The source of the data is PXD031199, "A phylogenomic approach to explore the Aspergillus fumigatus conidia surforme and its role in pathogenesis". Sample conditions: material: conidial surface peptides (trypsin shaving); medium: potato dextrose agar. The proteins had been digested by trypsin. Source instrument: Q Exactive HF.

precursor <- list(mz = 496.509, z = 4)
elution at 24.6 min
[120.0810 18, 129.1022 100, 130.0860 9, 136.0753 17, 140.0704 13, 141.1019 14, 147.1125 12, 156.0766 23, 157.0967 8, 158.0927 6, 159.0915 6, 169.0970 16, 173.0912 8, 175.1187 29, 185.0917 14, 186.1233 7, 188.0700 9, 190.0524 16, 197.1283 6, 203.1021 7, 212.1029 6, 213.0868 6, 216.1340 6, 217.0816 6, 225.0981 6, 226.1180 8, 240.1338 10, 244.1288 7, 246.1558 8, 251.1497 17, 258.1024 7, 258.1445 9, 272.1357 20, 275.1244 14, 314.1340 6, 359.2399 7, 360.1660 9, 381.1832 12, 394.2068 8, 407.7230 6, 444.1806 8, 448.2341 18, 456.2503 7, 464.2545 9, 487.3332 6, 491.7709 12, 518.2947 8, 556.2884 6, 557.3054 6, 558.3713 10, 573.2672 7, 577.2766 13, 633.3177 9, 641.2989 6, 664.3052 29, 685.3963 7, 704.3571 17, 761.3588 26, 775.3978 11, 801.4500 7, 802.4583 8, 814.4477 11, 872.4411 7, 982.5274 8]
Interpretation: KLARTDEPAEPAADDKQK, 99%
Formula: C83H139N25O31
Explained intensity: 32%
Backbone bonds with an ion: 10 of 17
Order taken from the database: K1-D6, D15-Q17
Fragment matches:
[120.0810 18 ?, 129.1022 100 y_1-18, 130.0860 9 y_1-17, 136.0753 17 ?, 140.0704 13 ?, 141.1019 14 ?, 147.1125 12 y_1, 156.0766 23 ?, 157.0967 8 ?, 158.0927 6 ?, 159.0915 6 ?, 169.0970 16 ?, 173.0912 8 ?, 175.1187 29 ?, 185.0917 14 ?, 186.1233 7 ?, 188.0700 9 ?, 190.0524 16 ?, 197.1283 6 ?, 203.1021 7 ?, 212.1029 6 ?, 213.0868 6 ?, 216.1340 6 ?, 217.0816 6 ?, 225.0981 6 ?, 226.1180 8 ?, 240.1338 10 ?, 244.1288 7 ?, 246.1558 8 ?, 251.1497 17 ?, 258.1024 7 ?, 258.1445 9 y_2-17, 272.1357 20 ?, 275.1244 14 ?, 314.1340 6 ?, 359.2399 7 ?, 360.1660 9 ?, 381.1832 12 ?, 394.2068 8 ?, 407.7230 6 b_7(2+), 444.1806 8 ?, 448.2341 18 ?, 456.2503 7 b_8(2+), 464.2545 9 ?, 487.3332 6 ?, 491.7709 12 b_9(2+), 518.2947 8 y_4, 556.2884 6 b_10(2+), 557.3054 6 ?, 558.3713 10 ?, 573.2672 7 ?, 577.2766 13 ?, 633.3177 9 y_5, 641.2989 6 y_12-17(2+), 664.3052 29 ?, 685.3963 7 b_6, 704.3571 17 y_6, 761.3588 26 ?, 775.3978 11 y_7, 801.4500 7 ?, 802.4583 8 ?, 814.4477 11 b_7, 872.4411 7 y_8, 982.5274 8 b_9]